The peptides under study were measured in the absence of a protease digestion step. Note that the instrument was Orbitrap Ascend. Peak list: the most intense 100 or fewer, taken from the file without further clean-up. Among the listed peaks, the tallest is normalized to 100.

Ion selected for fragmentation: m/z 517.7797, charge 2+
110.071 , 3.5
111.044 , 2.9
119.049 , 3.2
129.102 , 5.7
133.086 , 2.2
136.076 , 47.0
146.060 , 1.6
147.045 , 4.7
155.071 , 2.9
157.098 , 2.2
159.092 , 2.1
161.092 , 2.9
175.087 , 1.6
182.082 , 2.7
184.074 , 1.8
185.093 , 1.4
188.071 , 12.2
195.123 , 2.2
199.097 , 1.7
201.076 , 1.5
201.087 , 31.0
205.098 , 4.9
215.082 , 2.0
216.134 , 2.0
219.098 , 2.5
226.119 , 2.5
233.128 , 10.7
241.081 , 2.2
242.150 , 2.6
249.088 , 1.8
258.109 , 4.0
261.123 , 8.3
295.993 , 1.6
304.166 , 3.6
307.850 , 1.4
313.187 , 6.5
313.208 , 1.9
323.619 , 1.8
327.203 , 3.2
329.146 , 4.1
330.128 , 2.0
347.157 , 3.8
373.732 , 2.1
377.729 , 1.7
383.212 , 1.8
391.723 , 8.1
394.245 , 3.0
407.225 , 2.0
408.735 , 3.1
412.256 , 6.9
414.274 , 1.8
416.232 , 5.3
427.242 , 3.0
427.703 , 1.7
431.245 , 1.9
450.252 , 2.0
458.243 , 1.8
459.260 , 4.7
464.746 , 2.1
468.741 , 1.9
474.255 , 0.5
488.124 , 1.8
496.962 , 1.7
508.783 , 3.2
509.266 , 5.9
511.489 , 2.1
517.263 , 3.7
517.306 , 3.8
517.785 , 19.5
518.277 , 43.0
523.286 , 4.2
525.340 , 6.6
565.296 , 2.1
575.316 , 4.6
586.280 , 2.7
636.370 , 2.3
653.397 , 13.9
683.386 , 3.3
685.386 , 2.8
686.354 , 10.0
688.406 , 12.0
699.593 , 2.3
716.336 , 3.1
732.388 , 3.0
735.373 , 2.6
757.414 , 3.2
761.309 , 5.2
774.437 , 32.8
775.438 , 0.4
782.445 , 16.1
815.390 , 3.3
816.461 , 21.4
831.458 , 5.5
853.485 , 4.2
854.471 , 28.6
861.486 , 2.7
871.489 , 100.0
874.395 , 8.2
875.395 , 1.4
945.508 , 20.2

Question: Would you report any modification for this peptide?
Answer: No modifications to list.

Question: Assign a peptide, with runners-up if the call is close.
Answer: YPSKVIQEA - almost certain, 99%

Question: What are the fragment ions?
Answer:
mz,ion
871.489,y8+
136.076,immonium Y
774.437,y7+
201.087,y2-H2O+
854.471,y8-NH3+
816.461,b7+
945.508,b8+
653.397,int. PSKVIQ
688.406,b6+
233.128,a2+
261.123,b2+
412.256,int. PSKV
525.340,int. PSKVI
313.187,int. PSK
509.266,prec-NH3++
575.316,b5+
853.485,y8-H2O+
329.146,y3-H2O+
258.109,int. QE
347.157,y3+
757.414,y7-NH3+
408.735,b7++
427.242,y8-H2O++
242.150,int. IQ
219.098,y2+
157.098,int. PS-CO
464.746,b8-NH3++
330.128,y3-NH3+
216.134,int. SK
458.243,b4-H2O+
185.093,int. PS
775.438,y7+ 13C